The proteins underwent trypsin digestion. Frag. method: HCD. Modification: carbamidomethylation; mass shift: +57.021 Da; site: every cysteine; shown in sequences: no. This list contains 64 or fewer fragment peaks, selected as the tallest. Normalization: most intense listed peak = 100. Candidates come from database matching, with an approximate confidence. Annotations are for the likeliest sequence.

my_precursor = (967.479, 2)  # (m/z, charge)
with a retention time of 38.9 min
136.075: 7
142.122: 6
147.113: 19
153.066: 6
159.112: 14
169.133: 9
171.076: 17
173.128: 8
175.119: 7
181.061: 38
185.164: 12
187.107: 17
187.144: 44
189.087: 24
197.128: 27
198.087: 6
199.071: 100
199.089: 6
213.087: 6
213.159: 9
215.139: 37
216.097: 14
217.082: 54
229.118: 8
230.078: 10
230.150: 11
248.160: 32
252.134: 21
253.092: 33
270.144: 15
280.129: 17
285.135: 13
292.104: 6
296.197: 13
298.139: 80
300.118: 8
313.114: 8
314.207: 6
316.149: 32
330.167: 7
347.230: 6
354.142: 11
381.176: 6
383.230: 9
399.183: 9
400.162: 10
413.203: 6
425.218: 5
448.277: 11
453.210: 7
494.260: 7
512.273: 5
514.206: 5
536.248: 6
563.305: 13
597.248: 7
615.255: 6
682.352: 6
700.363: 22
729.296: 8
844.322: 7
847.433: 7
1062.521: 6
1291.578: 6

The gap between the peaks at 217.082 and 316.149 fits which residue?
Between the peaks lies a gap of 99.067, matching valine (V), for which the residue mass is 99.068.

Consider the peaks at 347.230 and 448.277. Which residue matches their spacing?
Taking the difference yields 101.047, in agreement with threonine (T), residue mass 101.048.

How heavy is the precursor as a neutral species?
The neutral mass is 1932.943 Da, from (m/z − 1.00728) × 2.

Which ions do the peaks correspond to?
147.11 -> y1, 248.16 -> y2, 347.23 -> y3, 448.28 -> y4, 563.31 -> y5, 700.36 -> y6, 847.43 -> y7, 1062.52 -> y9, 217.08 -> b2, 316.15 -> b3, 230.15 -> y2-H2O, 682.35 -> y6-H2O, 199.07 -> b2-H2O, 298.14 -> b3-H2O, 512.27 -> b5-H2O, 189.09 -> a2, 159.11 -> int. SV-CO, 185.16 -> int. VL-CO, 187.11 -> int. SV, 187.14 -> int. LT-CO, 197.13 -> int. LT-H2O, 198.09 -> int. NT-H2O, 213.16 -> int. VL, 215.14 -> int. LT, 216.10 -> int. NT, 229.12 -> int. LD, 230.08 -> int. DN, 253.09 -> int. HD, 285.14 -> int. FH, 296.20 -> int. VLT-H2O, 314.21 -> int. VLT, 330.17 -> int. TLD, 354.14 -> int. HDT, 400.16 -> int. FHD, 453.21 -> int. HDTV, 514.21 -> int. NFHD

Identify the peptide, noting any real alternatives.
ESVLTLDNTNFHDTVTK, almost certain, 99%